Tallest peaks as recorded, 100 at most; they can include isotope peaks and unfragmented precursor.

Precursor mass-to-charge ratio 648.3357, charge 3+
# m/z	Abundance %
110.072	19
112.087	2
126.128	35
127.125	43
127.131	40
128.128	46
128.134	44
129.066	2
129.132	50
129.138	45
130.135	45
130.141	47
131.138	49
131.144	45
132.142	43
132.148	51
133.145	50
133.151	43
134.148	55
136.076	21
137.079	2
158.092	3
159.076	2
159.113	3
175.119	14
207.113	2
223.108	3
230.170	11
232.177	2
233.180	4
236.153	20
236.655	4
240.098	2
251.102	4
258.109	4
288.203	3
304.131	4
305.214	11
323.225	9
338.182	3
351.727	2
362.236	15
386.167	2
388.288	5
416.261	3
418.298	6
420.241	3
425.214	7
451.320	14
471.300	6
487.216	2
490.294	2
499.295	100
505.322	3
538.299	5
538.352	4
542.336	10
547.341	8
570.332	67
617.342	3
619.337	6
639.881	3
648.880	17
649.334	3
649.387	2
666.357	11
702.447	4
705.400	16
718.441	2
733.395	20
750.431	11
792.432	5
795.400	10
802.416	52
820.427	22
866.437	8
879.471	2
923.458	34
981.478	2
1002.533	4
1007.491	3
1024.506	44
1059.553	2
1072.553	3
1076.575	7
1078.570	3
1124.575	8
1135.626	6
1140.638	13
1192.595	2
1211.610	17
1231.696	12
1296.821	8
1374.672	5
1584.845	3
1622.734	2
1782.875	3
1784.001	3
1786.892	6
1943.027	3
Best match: (tmtpro)-GHAYSVTGAEQISYR, 0.99
Chemical formula: C79[13C]7H132N22[15N]2O27
Calculated monoisotopic mass: 1941.9869 Da
Explained intensity: 82%
Bond coverage: 14 of 14
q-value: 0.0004
From protein: Calpain-1 catalytic subunit (CAPN1, A0A9F3QT09)
Organism: Python bivittatus
Assignments: 175.119 = y1, 338.182 = y2, 425.214 = y3, 538.299 = y4, 666.357 = y5, 795.400 = y6, 866.437 = y7, 923.458 = y8, 1024.506 = y9, 362.236 = b1, 499.295 = b2, 570.332 = b3, 733.395 = b4, 820.427 = b5, 158.092 = y1-NH3, 1192.595 = y11-H2O, 802.416 = b5-H2O, 1002.533 = b7-H2O, 1059.553 = b8-H2O, 471.300 = a2, 542.336 = a3, 705.400 = a4, 792.432 = a5, 129.066 = int. GA, 159.076 = int. TG, 223.108 = int. YS-CO, 240.098 = int. EQ-H2O, 251.102 = int. YS, 258.109 = int. EQ, 386.167 = int. GAEQ, 110.072 = immonium H, 112.087 = immonium R-NH3, 136.076 = immonium Y, 305.214 = cleaved tag, 126.128 = reporter, 127.125 = reporter, 127.131 = reporter, 128.128 = reporter, 128.134 = reporter, 129.132 = reporter, 129.138 = reporter, 130.135 = reporter, 130.141 = reporter, 131.138 = reporter, 131.144 = reporter, 132.142 = reporter, 132.148 = reporter, 133.145 = reporter, 133.151 = reporter, 134.148 = reporter, 137.079 = immonium Y isotope

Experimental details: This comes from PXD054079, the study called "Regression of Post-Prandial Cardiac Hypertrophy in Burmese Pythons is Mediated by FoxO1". The specimen is from Python bivittatus. Sample details: material: heart ventricle tissue; mixed: pooled feeding timepoints (TMT multiplex). Digest: trypsin. Spectra were acquired on Q Exactive HF-X. Fragment peaks have been charge-reduced to 1+ wherever their charge could be determined.